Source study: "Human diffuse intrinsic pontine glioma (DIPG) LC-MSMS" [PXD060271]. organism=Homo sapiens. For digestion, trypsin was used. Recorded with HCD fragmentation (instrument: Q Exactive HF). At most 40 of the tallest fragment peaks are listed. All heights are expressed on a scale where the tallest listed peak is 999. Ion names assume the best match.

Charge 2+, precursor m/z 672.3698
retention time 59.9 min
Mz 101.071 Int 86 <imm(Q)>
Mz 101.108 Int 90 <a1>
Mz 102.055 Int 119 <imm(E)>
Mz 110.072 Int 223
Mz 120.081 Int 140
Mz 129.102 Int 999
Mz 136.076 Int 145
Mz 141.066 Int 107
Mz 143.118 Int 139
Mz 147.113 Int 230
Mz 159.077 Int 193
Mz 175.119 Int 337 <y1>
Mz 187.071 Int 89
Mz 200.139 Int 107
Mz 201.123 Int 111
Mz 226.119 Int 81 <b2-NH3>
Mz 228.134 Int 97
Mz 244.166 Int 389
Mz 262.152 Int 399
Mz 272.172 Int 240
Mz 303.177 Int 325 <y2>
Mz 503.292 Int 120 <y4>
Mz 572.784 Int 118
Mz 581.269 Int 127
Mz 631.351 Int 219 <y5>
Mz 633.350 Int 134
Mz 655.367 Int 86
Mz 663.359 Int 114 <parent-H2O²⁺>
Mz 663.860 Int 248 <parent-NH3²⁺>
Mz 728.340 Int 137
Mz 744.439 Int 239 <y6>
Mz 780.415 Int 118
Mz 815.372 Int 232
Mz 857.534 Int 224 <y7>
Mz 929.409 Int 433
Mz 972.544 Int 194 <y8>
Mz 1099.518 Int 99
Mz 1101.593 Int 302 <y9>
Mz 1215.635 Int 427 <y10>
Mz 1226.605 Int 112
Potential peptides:
  KNEDLLQSIQR, probability 0.99
Modifications: none
Monoisotopic mass: 1342.7205 Da
Cleavages seen: 9 of 10
Protein match: Janus kinase and microtubule-interacting protein 1 (JAKMIP1, Q96N16)
Protein positions: 342-352
Organism: Homo sapiens